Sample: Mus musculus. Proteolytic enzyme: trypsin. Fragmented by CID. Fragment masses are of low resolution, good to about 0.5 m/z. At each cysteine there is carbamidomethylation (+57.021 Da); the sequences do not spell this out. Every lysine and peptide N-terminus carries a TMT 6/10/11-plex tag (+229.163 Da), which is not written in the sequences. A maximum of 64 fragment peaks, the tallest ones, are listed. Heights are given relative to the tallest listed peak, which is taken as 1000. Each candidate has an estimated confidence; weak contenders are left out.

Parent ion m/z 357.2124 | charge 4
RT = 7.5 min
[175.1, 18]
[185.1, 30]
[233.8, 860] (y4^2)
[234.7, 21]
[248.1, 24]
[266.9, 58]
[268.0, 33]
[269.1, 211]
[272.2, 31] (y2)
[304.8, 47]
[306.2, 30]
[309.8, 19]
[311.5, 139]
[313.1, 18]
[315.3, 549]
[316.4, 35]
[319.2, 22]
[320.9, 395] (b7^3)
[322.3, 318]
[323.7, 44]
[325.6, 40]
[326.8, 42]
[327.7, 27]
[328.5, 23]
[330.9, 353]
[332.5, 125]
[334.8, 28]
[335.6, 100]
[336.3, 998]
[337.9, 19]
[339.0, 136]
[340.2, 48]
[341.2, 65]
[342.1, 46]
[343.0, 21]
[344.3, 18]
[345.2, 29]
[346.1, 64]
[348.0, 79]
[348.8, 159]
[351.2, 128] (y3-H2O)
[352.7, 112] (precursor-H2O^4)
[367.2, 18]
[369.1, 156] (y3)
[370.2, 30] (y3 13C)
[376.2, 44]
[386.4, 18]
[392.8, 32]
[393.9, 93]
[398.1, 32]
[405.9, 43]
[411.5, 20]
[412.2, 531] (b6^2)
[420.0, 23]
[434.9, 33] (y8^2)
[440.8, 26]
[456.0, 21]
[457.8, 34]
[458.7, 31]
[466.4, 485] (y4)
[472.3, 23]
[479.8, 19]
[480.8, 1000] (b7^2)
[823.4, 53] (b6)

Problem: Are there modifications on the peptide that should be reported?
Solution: No, nothing to report.

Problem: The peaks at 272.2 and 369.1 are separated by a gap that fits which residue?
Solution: The observed gap, 96.9, agrees with the residue mass of proline (P), 97.1.

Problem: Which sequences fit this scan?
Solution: RATPPAHPPPR
How sure: 0.99
Could also be: -

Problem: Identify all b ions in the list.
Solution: b6 and b7.

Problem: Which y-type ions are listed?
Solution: y2, y3, y4 and y8.